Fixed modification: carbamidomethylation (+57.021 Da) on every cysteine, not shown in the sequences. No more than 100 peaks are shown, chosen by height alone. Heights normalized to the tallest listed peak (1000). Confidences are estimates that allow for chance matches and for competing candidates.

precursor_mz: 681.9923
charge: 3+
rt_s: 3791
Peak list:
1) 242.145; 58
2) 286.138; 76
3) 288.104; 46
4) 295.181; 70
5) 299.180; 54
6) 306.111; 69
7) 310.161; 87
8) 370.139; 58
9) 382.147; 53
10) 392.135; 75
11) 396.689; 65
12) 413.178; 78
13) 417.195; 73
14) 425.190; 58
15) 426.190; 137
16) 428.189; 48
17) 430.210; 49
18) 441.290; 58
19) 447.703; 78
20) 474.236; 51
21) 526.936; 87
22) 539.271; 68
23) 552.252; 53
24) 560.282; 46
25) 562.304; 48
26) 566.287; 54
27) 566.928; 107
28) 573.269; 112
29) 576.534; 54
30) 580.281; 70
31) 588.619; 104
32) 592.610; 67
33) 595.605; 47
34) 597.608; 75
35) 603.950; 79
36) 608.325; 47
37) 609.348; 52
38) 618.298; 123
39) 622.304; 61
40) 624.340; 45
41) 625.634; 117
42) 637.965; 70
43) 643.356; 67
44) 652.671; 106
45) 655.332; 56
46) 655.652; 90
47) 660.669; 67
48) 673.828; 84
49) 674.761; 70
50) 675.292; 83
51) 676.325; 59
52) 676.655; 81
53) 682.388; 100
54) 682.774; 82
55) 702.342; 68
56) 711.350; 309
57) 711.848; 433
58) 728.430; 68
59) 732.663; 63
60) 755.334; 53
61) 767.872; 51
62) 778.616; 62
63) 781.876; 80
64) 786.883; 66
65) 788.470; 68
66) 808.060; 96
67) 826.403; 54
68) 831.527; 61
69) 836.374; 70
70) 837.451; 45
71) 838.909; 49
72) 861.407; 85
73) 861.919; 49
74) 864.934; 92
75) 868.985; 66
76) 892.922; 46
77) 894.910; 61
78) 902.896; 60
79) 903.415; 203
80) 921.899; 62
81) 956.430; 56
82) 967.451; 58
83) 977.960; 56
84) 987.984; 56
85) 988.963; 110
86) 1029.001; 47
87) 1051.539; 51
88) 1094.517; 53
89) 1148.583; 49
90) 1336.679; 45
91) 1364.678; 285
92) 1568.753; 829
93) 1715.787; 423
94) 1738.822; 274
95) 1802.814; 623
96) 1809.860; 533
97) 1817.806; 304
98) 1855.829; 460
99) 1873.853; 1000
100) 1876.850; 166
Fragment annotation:
1873.853 → y16
1568.753 → y13
1802.814 → y15
1809.860 → y16-CH4SO
1855.829 → y16-H2O
711.848 → y12++ 13C
1715.787 → y14
711.350 → y12++
1364.678 → y11
1738.822 → y15-CH4SO
618.298 → y10++
673.828 → y11-H2O++
676.655 → parent-NH3+++ 13C
417.195 → y6-NH3++
306.111 → int(ASM(+15.99))
539.271 → y8++
702.342 → y12-H2O++
676.325 → parent-NH3+++
977.960 → y17-H2O++
566.287 → y9-NH3++
382.147 → int(SM(+15.99)F)
1148.583 → y9
288.104 → int(ASM(+15.99)-H2O)
892.922 → y15-H2O++
Candidate sequences:
#1 AVASM(+15.99)FGESANLQDFERR | 99%
PTMs: oxidation on M5
Formula: C86H134N26O30S
Monoisotopic mass: 2042.9480 Da
Explained intensity: 52%
Backbone bonds with an ion: 9 of 17
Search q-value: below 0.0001
Species: Flavobacterium johnsoniae

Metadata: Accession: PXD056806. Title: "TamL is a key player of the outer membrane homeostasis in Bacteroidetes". The sample under study is from Flavobacterium johnsoniae. Sample details: medium: CYE medium. The protease here was trypsin. Instrument used: timsTOF Pro.